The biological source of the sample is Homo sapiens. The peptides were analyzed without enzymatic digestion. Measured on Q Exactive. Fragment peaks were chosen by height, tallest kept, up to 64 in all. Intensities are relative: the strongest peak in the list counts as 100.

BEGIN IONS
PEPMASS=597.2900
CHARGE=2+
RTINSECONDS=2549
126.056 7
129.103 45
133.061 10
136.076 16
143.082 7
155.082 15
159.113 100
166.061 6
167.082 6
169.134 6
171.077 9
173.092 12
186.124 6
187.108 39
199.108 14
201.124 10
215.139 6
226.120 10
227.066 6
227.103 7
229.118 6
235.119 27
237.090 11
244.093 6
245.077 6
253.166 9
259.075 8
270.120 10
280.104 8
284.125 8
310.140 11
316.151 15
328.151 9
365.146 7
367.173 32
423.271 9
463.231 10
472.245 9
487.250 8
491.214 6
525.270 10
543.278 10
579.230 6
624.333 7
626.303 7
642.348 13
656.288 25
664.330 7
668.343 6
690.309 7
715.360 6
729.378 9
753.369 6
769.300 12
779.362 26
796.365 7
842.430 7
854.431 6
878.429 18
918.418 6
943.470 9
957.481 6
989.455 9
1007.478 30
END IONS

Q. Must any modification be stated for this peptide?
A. Yes. Modification list: oxidation on M10.

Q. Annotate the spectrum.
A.
y2 +M[+15.9949]A: 237.090
y6: 664.330
y7 +D: 779.362
y8 +V: 878.429
y9 +E: 1007.478
b2 +SV: 187.108
b3 +E: 316.151
b7: 729.378
b9 +VE: 957.481
y2-CH4SO: 173.092
y7-CH4SO: 715.360
y9-CH4SO: 943.470
y9-H2O: 989.455
a2: 159.113

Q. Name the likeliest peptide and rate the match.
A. {"SVEVDKAVEM[+15.9949]A": "99%"}

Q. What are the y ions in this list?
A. y2, y6, y7, y8 and y9.

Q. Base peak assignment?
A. m/z 159.113 is labelled a2, which refers to the first 2 residues (SV), charge 1+, minus CO.